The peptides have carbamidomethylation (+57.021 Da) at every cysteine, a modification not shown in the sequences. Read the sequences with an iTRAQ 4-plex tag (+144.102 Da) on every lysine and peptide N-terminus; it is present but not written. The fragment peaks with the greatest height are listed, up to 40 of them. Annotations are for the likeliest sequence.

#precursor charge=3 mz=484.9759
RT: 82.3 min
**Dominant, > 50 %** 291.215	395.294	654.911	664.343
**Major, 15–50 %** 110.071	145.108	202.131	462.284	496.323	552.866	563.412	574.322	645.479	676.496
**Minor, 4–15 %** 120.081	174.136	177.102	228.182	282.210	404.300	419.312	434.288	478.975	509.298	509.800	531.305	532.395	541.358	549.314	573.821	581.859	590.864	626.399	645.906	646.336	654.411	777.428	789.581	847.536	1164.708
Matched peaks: 291.22: y1 +K | 563.41: y2 +K | 282.21: y2^2+ | 676.50: y3 +L | 789.58: y4 +L | 395.29: y4^2+ | 496.32: y6^2+ +SD | 552.87: y7^2+ +L | 626.40: y8^2+ +F | 202.13: b1 +G | 462.28: b3 +FL | 549.31: b4 +S | 664.34: b5 +D | 777.43: b6 +L | 581.86: b8^2+ +LK | 531.31: b4-H2O | 646.34: b5-H2O | 174.14: a1 | 434.29: a3 | 478.98: parent-H2O^3+ | 120.08: immonium F | 145.11: intact tag
Best candidate: GFLSDLLKK (confidence 99%)
PTMs: only the fixed ones | Elemental formula: C60[13C]9H117N14[15N]3O16 | Mass error: -1.3 ppm | Bond coverage: 8 of 8 | Protein: Calretinin (CALB2, P22676) | Taxon: Homo sapiens | Order taken from the database: none

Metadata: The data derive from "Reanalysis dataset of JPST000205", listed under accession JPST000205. The sample is from Homo sapiens. Conditions of this sample: strain: HCT116; material: cells; health: colorectal cancer; itraq mix: metastatic clone (116, 117) vs non-metastatic parent clone (114, 115). Proteins were subjected to digestion with trypsin. Acquisition instrument: LTQ Orbitrap Velos.